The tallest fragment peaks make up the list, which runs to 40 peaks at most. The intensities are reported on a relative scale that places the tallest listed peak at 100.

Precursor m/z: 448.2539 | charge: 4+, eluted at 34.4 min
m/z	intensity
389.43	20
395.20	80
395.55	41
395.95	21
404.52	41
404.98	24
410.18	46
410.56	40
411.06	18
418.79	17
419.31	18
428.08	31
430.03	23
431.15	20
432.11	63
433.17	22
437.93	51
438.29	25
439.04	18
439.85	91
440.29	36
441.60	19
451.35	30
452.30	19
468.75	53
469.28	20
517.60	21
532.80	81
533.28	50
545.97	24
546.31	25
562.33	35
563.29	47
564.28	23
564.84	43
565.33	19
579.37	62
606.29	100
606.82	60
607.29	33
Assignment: [+304.2071]-SGNVHHQFQK[+304.2071], 98%
Theoretical neutral mass: 1788.9880 Da; Bonds covered: 6 of 9; Protein match: Serpin domain-containing protein (LOC701315, A0A5F7ZDA1); Residues: 78-87; Precursor neutral mass: 1788.986 Da; Residues the ladder does not order: S1-N3
Peak identities: y_1 (451.35), b_6++ (468.75), b_7++ (532.80), b_3-NH3 (546.31), b_3 (563.29), b_3 isotope (564.28), y_6++ (564.84), y_2 (579.37), b_8++ (606.29)

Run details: The biological material was derived from Macaca mulatta. Digested with trypsin. Instrument = Orbitrap Fusion. Expect fragment mass errors of up to 0.5 m/z.